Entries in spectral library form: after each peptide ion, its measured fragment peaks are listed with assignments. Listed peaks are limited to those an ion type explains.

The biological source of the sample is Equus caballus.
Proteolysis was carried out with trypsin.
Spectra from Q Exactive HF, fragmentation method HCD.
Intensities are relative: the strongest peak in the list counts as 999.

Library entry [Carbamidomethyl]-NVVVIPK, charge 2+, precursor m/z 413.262
129.102 197 y1-H2O
130.087 48 y1-NH3
144.076 175 a1
147.113 121 y1
172.071 134 b1
226.155 140 y2-H2O
243.145 376 a2
244.165 999 y2
254.113 34 b2-NH3
271.140 113 b2
298.212 27 int. VVV
357.249 151 y3
370.209 50 b3
456.317 104 y4
555.385 181 y5
Confidence in the match: very likely